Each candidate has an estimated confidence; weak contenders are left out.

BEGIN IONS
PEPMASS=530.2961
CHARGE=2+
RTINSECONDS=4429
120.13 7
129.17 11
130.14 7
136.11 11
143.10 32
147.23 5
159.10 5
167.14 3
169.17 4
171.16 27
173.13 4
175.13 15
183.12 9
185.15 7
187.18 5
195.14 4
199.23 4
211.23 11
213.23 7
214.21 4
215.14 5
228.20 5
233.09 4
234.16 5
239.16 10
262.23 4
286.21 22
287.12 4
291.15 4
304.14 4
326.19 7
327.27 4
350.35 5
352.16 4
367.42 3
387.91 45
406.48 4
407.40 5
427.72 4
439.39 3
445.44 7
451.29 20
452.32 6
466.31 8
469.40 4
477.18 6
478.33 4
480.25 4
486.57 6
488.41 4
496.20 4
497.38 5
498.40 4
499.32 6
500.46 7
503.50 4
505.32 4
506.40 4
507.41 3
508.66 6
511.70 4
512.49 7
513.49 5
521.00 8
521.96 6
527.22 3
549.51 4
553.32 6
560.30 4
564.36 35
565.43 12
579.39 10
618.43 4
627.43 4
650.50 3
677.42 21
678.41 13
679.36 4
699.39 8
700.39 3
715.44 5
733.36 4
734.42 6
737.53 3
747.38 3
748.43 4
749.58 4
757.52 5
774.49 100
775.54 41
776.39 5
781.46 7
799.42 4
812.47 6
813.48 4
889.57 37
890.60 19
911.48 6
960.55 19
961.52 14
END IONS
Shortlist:
1. VADPLLFER	very high, 99%
PTMs: none
Formula: C49H78N12O14
Calculated mass: 1058.5760 Da
Mass error: +1.5 ppm
Bond coverage: 8 of 8
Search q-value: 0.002
Observed mass: 1058.578 Da
Order not fixed by the main ion series: none
Annotated peaks: {"y6": 774.49, "y6 2+": 387.91, "y6 13C": 775.54, "y7": 889.57, "y4": 564.36, "a2": 143.10, "b2": 171.16, "b3": 286.21, "y5": 677.42, "y3": 451.29, "y8": 960.55, "y7 13C": 890.60, "y1": 175.13, "y8 13C": 961.52, "y4 13C": 565.43, "imm. F": 120.13, "y3 13C": 452.32, "y2": 304.14}

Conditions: The enzyme used for digestion was trypsin. Tandem mass spectra were obtained on Orbitrap Fusion by means of HCD fragmentation. Fragment m/z values are accurate only to about 0.5.